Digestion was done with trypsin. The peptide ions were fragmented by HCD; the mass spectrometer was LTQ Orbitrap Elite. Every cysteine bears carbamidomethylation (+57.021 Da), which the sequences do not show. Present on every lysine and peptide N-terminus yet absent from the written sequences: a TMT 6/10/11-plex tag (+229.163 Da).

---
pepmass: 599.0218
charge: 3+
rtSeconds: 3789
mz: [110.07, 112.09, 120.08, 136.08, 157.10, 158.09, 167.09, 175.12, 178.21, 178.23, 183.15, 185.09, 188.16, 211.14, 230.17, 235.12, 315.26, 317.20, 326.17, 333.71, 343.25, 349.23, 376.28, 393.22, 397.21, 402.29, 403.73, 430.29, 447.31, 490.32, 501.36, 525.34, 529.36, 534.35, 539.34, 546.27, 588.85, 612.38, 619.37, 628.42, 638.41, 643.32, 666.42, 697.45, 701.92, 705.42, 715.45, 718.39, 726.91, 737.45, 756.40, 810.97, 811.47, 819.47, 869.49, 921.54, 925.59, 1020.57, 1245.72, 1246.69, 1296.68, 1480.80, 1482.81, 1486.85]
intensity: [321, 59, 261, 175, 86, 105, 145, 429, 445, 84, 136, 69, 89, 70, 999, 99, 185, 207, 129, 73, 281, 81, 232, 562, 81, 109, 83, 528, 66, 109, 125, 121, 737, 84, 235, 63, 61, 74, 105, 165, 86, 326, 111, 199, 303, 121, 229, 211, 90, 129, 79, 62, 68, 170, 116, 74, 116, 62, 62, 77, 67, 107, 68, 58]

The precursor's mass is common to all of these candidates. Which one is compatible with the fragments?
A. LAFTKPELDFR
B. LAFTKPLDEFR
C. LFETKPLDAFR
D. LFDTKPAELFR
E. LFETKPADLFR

Answer: C
Matching the b and y ions to the spectrum gives 5 for A, 5 for B, 12 for C, 6 for D and 10 for E.

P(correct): 99%
Peaks accounted for: 112.09 imm. R-NH3, 120.08 imm. F, 158.09 y1-NH3, 175.12 y1, 230.17 intact tag, 315.26 a1, 326.17 internal PLD, 343.25 b1, 393.22 y3, 397.21 internal PLDA, 490.32 b2, 539.34 b5^2, 588.85 y8^2, 619.37 b3, 701.92 b8^2, 718.39 y6, 726.91 y10^2, 737.45 b9^2, 810.97 b10^2, 811.47 b10^2+i